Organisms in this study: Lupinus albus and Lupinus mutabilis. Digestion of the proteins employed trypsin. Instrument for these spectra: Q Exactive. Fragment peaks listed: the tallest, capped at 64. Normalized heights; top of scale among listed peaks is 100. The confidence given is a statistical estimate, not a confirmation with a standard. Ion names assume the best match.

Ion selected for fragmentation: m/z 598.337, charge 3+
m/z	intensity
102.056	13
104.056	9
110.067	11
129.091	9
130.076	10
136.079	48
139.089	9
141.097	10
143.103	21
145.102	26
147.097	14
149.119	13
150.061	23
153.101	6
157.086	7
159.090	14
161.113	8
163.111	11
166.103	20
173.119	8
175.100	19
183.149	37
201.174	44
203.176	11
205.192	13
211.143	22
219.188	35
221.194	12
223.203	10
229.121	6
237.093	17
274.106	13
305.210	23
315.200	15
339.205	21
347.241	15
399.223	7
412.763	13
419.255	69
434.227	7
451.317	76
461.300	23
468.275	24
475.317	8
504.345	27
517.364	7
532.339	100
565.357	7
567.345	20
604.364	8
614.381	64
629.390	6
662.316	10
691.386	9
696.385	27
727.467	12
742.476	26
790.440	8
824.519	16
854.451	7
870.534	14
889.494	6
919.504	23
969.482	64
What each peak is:
451.317,y(1) +K[iTRAQ8plex]
614.381,y(2) +Y
727.467,y(3) +L
824.519,y(4) +P
412.763,y(4)++
468.275,b(1) +[iTRAQ8plex]-Y
696.385,b(3) +EV
854.451,b(5) +TG
969.482,b(6) +D
102.056,imm. E
305.210,intact tag
Top hit: [iTRAQ8plex]-YEVTGDPLYK[iTRAQ8plex] (secure, 98%)
PTMs: an iTRAQ 8-plex tag on the N-terminus and an iTRAQ 8-plex tag on K10; Elemental formula: C69[13C]14H129N17[15N]2O24; Calculated monoisotopic mass: 1791.9868 Da; Neutral mass: 1791.989 Da